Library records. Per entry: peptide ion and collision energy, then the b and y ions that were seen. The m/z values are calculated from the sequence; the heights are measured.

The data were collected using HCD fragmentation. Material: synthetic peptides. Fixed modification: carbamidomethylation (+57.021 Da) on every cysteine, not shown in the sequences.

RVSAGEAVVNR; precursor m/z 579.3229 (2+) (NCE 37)
* 175.119 [1000] [y1]
* 256.177 [49] [b2]
* 289.162 [59] [y2]
* 336.177 [84] [b7++]
* 487.299 [55] [y4]
* 558.336 [224] [y5]
* 600.310 [381] [b6]
* 671.347 [583] [b7]
* 744.400 [183] [y7]
* 770.416 [544] [b8]
* 815.437 [174] [y8]
* 869.484 [205] [b9]
* 902.469 [548] [y9]
* 983.527 [292] [b10]
* 1001.537 [452] [y10]

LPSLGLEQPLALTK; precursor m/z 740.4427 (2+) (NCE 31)
* 147.113 [162] [y1]
* 211.144 [320] [b2]
* 248.160 [311] [y2]
* 298.176 [426] [b3]
* 361.245 [175] [y3]
* 411.260 [107] [b4]
* 432.282 [146] [y4]
* 450.263 [45] [y8++]
* 468.282 [162] [b5]
* 535.316 [21] [y10++]
* 545.366 [21] [y5]
* 581.366 [72] [b6]
* 591.858 [37] [y11++]
* 642.419 [539] [y6]
* 683.901 [1000] [y13++]
* 710.408 [76] [b7]
* 770.477 [158] [y7]
* 838.467 [165] [b8]
* 899.520 [346] [y8]
* 1012.604 [175] [y9]
* 1048.604 [35] [b10]
* 1069.625 [596] [y10]
* 1119.641 [97] [b11]
* 1182.709 [150] [y11]
* 1232.725 [40] [b12]
* 1269.741 [364] [y12]
* 1366.794 [46] [y13]

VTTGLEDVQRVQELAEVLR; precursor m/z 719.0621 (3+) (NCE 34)
* 175.119 [766] [y1]
* 201.123 [866] [b2]
* 288.203 [89] [y2]
* 294.179 [166] [y5++]
* 387.271 [101] [y3]
* 587.351 [161] [y5]
* 606.857 [126] [y10++]
* 670.886 [283] [y11++]
* 700.435 [85] [y6]
* 720.420 [634] [y12++]
* 777.934 [549] [y13++]
* 820.436 [127] [b15++]
* 842.455 [1000] [y14++]
* 898.997 [222] [y15++]
* 927.508 [840] [y16++]
* 957.536 [125] [y8]
* 978.031 [956] [y17++]
* 1028.555 [266] [y18++]

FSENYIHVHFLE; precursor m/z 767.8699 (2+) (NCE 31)
* 148.060 [198] [y1]
* 235.108 [556] [b2]
* 261.145 [330] [y2]
* 364.150 [94] [b3]
* 391.203 [191] [y6++]
* 408.213 [110] [y3]
* 478.193 [232] [b4]
* 529.277 [64] [y8++]
* 545.272 [863] [y4]
* 564.267 [1000] [b9++]
* 586.298 [90] [y9++]
* 637.801 [452] [b10++]
* 641.257 [316] [b5]
* 644.340 [266] [y5]
* 650.820 [117] [y10++]
* 694.336 [426] [y11++]
* 694.343 [426] [b11++]
* 754.341 [87] [b6]
* 781.399 [788] [y6]
* 891.400 [278] [b7]
* 894.483 [425] [y7]
* 990.468 [393] [b8]
* 1057.547 [205] [y8]
* 1127.527 [519] [b9]
* 1171.589 [291] [y9]
* 1274.595 [160] [b10]
* 1300.632 [187] [y10]
* 1387.664 [192] [y11]
* 1387.679 [192] [b11]

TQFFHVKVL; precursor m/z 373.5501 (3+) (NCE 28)
* 132.102 [1000] [y1]
* 230.114 [633] [b2]
* 231.170 [501] [y2]
* 298.200 [983] [y5++]
* 359.265 [621] [y3]
* 371.734 [525] [y6++]
* 377.182 [112] [b3]
* 444.740 [101] [b7++]
* 445.268 [575] [y7++]
* 458.334 [476] [y4]
* 509.298 [105] [y8++]
* 595.393 [656] [y5]
* 661.309 [41] [b5]
* 742.461 [178] [y6]
* 888.473 [52] [b7]

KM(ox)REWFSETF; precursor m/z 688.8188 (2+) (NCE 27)
* 166.086 [775] [y1]
* 267.134 [642] [y2]
* 396.177 [66] [y3]
* 447.718 [117] [b6++]
* 491.234 [103] [b7++]
* 555.755 [436] [b8++]
* 561.281 [110] [b4]
* 606.279 [1000] [b9++]
* 747.361 [106] [b5]
* 894.429 [226] [b6]
* 1110.504 [344] [b8]
* 1248.535 [119] [y9]

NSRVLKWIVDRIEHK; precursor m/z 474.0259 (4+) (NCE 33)
* 147.113 [1000] [y1]
* 207.111 [82] [y3++]
* 228.138 [121] [y5+++]
* 284.172 [248] [y2]
* 341.703 [90] [y5++]
* 358.183 [271] [b3]
* 399.224 [81] [y9+++]
* 442.759 [292] [b7++]
* 448.751 [361] [y7++]
* 457.252 [362] [b4]
* 505.293 [884] [y8++]
* 537.311 [96] [b13+++]
* 570.336 [747] [b5]
* 582.997 [115] [b14+++]
* 593.684 [91] [y14+++]
* 598.333 [734] [y9++]
* 662.380 [114] [y10++]
* 682.399 [114] [y5]
* 698.431 [854] [b6]
* 805.462 [314] [b13++]
* 896.495 [168] [y7]
* 1009.579 [107] [y8]

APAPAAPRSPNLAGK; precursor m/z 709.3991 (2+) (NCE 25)
* 147.113 [40] [y1]
* 169.097 [124] [b2]
* 204.134 [112] [y2]
* 240.134 [198] [b3]
* 275.171 [96] [y3]
* 388.255 [34] [y4]
* 408.224 [44] [b5]
* 479.261 [95] [b6]
* 589.836 [1000] [y12++]
* 607.836 [107] [b13++]
* 625.354 [308] [y13++]
* 636.346 [48] [b14++]
* 673.881 [198] [y14++]
* 939.537 [193] [y9]
* 1010.574 [44] [y10]
* 1143.627 [57] [b12]
* 1178.664 [147] [y12]
* 1214.664 [149] [b13]
* 1249.701 [116] [y13]
* 1271.686 [38] [b14]

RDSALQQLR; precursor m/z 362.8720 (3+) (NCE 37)
* 175.119 [861] [y1]
* 272.135 [156] [b2]
* 288.203 [273] [y2]
* 359.167 [556] [b3]
* 416.262 [387] [y3]
* 430.204 [1000] [b4]
* 543.289 [223] [b5]
* 544.320 [245] [y4]

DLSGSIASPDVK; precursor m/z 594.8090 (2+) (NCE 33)
* 147.113 [183] [y1]
* 229.118 [1000] [b2]
* 246.181 [581] [y2]
* 316.150 [190] [b3]
* 361.208 [67] [y3]
* 365.211 [13] [y7++]
* 373.172 [70] [b4]
* 408.727 [7] [y8++]
* 458.261 [906] [y4]
* 460.204 [90] [b5]
* 480.753 [4] [y10++]
* 545.293 [518] [y5]
* 573.288 [11] [b6]
* 616.330 [785] [y6]
* 644.325 [12] [b7]
* 729.414 [260] [y7]
* 731.357 [4] [b8]
* 816.446 [178] [y8]
* 873.468 [330] [y9]
* 960.500 [661] [y10]

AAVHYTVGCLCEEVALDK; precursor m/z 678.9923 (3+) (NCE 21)
* 147.113 [178] [y1]
* 262.140 [329] [y2]
* 375.224 [221] [y3]
* 446.261 [369] [y4]
* 480.224 [323] [b9++]
* 482.226 [504] [y8++]
* 536.766 [270] [b10++]
* 538.768 [270] [y9++]
* 542.272 [102] [b5]
* 545.329 [132] [y5]
* 616.781 [152] [b11++]
* 618.784 [130] [y10++]
* 643.320 [162] [b6]
* 647.294 [182] [y11++]
* 674.372 [431] [y6]
* 681.302 [121] [b12++]
* 696.828 [36] [y12++]
* 742.388 [262] [b7]
* 745.824 [291] [b13++]
* 795.358 [182] [b14++]
* 799.410 [217] [b8]
* 803.415 [726] [y7]
* 830.877 [92] [b15++]
* 887.419 [56] [b16++]
* 944.932 [44] [b17++]
* 946.948 [46] [y16++]
* 959.440 [583] [b9]
* 963.445 [1000] [y8]
* 1072.524 [307] [b10]
* 1076.529 [219] [y9]
* 1232.555 [51] [b11]
* 1293.581 [41] [y11]

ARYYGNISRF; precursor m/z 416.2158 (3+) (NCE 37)
* 166.086 [142] [y1]
* 228.146 [456] [b2]
* 261.655 [5] [y4++]
* 322.187 [89] [y2]
* 391.209 [328] [b3]
* 409.219 [1000] [y3]
* 522.303 [278] [y4]
* 554.272 [142] [b4]
* 611.294 [279] [b5]
* 636.346 [96] [y5]
* 693.368 [45] [y6]
* 725.337 [315] [b6]

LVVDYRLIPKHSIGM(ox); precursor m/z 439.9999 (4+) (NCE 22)
* 166.053 [48] [y1]
* 213.160 [147] [b2]
* 223.075 [42] [y2]
* 312.228 [7] [b3]
* 336.159 [4] [y3]
* 373.713 [6] [b6++]
* 393.202 [41] [y7++]
* 423.191 [10] [y4]
* 427.255 [41] [b4]
* 430.255 [6] [b7++]
* 444.248 [400] [y11+++]
* 482.590 [29] [y12+++]
* 515.613 [1000] [y13+++]
* 548.636 [333] [y14+++]
* 560.250 [7] [y5]
* 665.869 [20] [y11++]
* 688.345 [4] [y6]
* 711.417 [7] [b12++]
* 723.382 [62] [y12++]
* 746.420 [7] [b6]
* 772.916 [15] [y13++]
* 785.397 [43] [y7]
* 859.504 [6] [b7]

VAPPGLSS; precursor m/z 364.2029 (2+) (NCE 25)
* 106.050 [776] [y1]
* 171.113 [626] [b2]
* 193.082 [933] [y2]
* 365.218 [911] [b4]
* 422.240 [346] [b5]
* 535.324 [1000] [b6]
* 557.293 [924] [y6]